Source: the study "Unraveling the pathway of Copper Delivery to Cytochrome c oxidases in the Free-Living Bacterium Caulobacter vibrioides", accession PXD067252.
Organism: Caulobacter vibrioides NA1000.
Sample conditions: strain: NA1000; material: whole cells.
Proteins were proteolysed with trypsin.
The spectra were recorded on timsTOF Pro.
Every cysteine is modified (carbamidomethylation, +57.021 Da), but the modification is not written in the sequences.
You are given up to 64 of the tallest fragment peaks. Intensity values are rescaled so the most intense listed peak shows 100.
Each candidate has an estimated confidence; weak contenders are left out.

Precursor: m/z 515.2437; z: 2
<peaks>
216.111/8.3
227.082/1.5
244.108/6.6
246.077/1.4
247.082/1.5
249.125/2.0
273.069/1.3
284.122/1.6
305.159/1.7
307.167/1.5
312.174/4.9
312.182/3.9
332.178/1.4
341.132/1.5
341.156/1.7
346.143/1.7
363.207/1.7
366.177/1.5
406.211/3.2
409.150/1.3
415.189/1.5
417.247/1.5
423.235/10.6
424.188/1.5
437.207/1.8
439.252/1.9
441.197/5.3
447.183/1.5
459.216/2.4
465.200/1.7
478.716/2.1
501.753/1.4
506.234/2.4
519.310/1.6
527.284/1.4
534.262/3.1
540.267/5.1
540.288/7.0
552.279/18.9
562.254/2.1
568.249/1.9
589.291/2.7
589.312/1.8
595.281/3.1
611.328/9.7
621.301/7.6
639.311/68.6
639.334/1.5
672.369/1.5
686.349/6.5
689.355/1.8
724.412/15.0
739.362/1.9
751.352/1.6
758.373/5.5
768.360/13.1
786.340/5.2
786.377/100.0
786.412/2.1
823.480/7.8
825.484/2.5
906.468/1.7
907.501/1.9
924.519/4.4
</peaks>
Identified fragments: {"y3": 423.24, "y4": 552.28, "y5": 639.31, "y6": 786.38, "b2": 244.11, "y2-NH3": 305.16, "y3-NH3": 406.21, "y4-H2O": 534.26, "y5-H2O": 621.30, "y6-H2O": 768.36, "a2": 216.11, "precursor-H2O(2+)": 506.23, "internal-TF": 249.13, "internal-FSET": 465.20}
Leading candidate: GWFSETFR
Conf.: very high
Modifications: none
Intensity explained: 63%
Backbone bonds with an ion: 4 of 7
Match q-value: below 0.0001
From protein: dTDP-4-dehydrorhamnose 3,5-epimerase (CCNA_03748, A0A0H3CD10)
Taxon: Caulobacter vibrioides
Measured neutral mass: 1028.473 Da